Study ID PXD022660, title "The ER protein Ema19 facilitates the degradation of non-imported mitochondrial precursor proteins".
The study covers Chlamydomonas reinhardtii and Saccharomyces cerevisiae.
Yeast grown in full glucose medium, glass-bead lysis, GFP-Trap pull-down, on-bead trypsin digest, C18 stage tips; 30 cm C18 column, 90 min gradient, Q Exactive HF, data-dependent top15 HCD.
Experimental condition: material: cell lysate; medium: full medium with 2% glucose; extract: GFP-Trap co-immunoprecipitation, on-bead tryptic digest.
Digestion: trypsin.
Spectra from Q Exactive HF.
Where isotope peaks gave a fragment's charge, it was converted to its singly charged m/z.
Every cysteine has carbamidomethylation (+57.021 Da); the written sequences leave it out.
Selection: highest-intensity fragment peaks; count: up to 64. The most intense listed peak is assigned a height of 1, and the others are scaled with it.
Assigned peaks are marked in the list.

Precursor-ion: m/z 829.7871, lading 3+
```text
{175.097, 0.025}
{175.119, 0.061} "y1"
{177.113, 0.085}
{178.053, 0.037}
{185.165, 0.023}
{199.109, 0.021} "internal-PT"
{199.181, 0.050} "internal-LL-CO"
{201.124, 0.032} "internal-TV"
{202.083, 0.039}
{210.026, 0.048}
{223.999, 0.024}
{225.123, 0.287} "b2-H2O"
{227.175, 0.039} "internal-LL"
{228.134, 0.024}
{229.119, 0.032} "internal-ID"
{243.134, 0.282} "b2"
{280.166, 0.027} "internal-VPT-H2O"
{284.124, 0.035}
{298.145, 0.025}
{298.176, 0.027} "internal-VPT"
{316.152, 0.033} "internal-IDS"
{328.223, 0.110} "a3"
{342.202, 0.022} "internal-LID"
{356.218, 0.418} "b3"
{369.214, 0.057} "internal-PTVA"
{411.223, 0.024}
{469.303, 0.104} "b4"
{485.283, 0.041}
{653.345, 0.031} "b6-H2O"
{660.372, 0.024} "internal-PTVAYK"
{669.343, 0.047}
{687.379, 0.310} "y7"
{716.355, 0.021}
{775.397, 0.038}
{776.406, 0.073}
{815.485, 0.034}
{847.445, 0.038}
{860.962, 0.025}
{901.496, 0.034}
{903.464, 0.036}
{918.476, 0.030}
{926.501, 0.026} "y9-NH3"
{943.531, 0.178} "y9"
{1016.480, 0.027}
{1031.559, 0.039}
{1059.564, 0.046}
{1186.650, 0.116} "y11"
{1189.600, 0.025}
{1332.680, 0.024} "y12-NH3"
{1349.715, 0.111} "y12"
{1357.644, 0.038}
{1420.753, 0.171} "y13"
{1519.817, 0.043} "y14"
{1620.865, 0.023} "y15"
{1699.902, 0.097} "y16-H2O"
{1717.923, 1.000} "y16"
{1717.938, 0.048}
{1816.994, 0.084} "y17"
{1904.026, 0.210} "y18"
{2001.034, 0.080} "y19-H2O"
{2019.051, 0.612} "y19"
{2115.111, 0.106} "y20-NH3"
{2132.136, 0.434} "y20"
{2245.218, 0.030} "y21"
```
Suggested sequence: (+42.01)-SLLIDSVPTVAYKDQKPGTSGLR - 99%
Modified residues: acetylation on the N-terminus | Chemical formula: C110H183N29O36 | Calculated monoisotopic mass: 2486.3381 Da | Precursor error: +0.6 ppm | From protein: Phosphoglucomutase 1 (PGM1, P33401) | Protein's organism: Saccharomyces cerevisiae | Precursor neutral mass: 2486.339 Da | Residues the ladder does not order: S1-L2, K13-D14, Q15-K16, P17-L22